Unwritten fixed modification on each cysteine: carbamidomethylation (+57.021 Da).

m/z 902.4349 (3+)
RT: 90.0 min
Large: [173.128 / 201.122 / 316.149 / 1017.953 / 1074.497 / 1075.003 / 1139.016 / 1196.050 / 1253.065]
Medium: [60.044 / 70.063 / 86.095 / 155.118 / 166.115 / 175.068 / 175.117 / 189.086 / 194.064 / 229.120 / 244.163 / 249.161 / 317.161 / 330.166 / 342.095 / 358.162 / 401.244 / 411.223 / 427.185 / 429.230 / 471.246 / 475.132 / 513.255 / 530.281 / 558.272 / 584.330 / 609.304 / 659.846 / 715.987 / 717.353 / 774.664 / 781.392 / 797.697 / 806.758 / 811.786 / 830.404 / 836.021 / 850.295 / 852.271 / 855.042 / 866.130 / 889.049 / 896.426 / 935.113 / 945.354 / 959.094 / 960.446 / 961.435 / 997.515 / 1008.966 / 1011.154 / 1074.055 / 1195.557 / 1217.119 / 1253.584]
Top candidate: SLDLELDDEDIETIDAIEETDRR
Estimated confidence: fairly high, 90%
Precursor error: +9.8 ppm
Intensity explained: 65%
Bonds covered: 10 of 22
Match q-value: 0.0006
Observed mass: 2704.283 Da
Stretches of unproven order: S1-L2, D8-E12, I14-D21
Fragment annotation:
b3: 316.149
y18^2 isotope: 1075.003
y17^2: 1017.953
b2: 201.122
a2: 173.128
y18^2: 1074.497
y19^2: 1139.016
y21^2: 1253.065
y16^2: 960.446
b5: 558.272
imm. L/I: 86.095
precursor-H2O^3: 896.426
int. LDLE: 471.246
b4: 429.230
int. DLE: 358.162
a1: 60.044
y1: 175.117
y11^2: 659.846
b4-H2O: 411.223
y20^2: 1195.557
int. DDED: 475.132
y10^2: 609.304
int. TID: 330.166
y2^2: 166.115
y17-H2O^2: 1008.966
a5: 530.281

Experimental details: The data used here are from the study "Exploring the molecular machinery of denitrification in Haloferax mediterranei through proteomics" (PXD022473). Source species: Haloferax mediterranei ATCC 33500. Recorded for this sample: strain: R-4 (ATCC 33500); material: membrane fraction (detergent micelles); genotype: wild type; treatment: anaerobic with 50 mM nitrate (denitrifying); time: 6 days anaerobic incubation; medium: 20% salt water with 0.5% yeast extract; extract: Triton X-100 solubilised membrane proteins; method: reversed-phase peptide LC, positive ESI QTOF, Auto MS/MS. Peptides were produced with trypsin as the protease. Fragmentation: CID.